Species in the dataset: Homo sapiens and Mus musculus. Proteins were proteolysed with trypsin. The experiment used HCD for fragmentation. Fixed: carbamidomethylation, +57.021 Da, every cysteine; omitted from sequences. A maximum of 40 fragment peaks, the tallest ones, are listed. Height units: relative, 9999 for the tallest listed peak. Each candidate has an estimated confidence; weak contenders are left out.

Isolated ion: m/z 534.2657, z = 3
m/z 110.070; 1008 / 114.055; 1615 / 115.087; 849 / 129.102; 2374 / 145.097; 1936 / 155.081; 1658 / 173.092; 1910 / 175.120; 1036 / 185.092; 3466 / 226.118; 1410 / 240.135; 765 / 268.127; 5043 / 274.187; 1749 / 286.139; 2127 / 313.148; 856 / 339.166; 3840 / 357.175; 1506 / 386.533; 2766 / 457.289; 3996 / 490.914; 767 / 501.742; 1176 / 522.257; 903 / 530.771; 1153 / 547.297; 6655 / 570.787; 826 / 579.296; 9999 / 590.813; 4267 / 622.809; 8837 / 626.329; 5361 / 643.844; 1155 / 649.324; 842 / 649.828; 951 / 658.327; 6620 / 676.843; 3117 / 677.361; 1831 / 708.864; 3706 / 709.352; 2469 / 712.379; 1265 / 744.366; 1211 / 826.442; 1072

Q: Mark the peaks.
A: 175.12 [y1], 457.29 [y4], 530.77 [y10(2+)], 579.30 [y11(2+)], 622.81 [y12(2+)], 658.33 [y13(2+)], 708.86 [y14(2+)], 744.37 [y15(2+)], 114.06 [b1], 185.09 [b2], 286.14 [b3], 357.18 [b4], 522.26 [y10-NH3(2+)], 547.30 [y11-CH4SO(2+)], 570.79 [y11-NH3(2+)], 590.81 [y12-CH4SO(2+)], 626.33 [y13-CH4SO(2+)], 649.32 [y13-H2O(2+)], 649.83 [y13-NH3(2+)], 712.38 [y15-CH4SO(2+)], 268.13 [b3-H2O], 339.17 [b4-H2O], 145.10 [int(AT-CO)], 155.08 [int(PG)], 173.09 [int(AT)], 226.12 [int(PGA)]

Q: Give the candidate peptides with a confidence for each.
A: (ac)-AATASPGAGRM(ox)DGKPR
P(correct): 99%

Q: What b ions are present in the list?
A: b1, b2, b3 and b4.

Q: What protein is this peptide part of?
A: Mitochondrial 2-oxoglutarate/malate carrier protein (Slc25a11, Q9CR62, Mus musculus), residues 2 to 17.